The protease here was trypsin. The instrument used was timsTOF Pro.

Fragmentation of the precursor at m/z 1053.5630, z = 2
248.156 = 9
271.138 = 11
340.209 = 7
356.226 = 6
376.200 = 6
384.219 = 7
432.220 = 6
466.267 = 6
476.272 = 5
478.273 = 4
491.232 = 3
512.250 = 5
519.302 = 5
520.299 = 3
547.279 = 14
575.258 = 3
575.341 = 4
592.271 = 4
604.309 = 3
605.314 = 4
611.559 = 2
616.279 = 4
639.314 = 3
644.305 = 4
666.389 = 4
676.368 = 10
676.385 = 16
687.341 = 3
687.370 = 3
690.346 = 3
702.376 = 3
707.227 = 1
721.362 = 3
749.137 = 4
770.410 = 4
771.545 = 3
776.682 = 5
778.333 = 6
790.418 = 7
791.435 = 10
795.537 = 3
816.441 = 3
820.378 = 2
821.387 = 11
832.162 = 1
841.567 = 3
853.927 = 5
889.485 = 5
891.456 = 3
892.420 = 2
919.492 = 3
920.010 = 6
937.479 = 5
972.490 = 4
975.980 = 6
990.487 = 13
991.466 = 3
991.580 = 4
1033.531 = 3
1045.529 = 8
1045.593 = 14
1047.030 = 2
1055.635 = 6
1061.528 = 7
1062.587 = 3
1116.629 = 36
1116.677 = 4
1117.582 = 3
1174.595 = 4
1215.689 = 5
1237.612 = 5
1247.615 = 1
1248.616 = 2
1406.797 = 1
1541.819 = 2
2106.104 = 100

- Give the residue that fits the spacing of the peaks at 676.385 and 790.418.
  The step is 114.033; asparagine (N) has residue mass 114.043 and matches it.

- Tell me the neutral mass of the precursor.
  2105.111 Da, i.e. (m/z − 1.00728) × 2.

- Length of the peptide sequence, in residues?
  Peptide length = 22 residues.

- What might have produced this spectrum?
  {"GAAAIYGTDAVAGVVNTVLDTK": "99%"}

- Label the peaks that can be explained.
  - 2106.104: precursor
- 1116.629: y11
- 676.385: y6
- 547.279: b6
- 1045.593: y10
- 990.487: b11
- 271.138: b4
- 248.156: y2
- 790.418: y7
- 1061.528: b12
- 384.219: b5
- 356.226: a5
- 889.485: y8
- 1215.689: y12
- 476.272: y4
- 575.341: y5
- 972.490: b11-H2O
- 604.309: b7
- 687.341: b8-H2O
- 1033.531: a12
- 1541.819: y16-H2O
- 820.378: b9

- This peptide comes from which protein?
  TonB-dependent outer membrane receptor (CCNA_01034, A0A0H3C8G9), residues 255 to 276.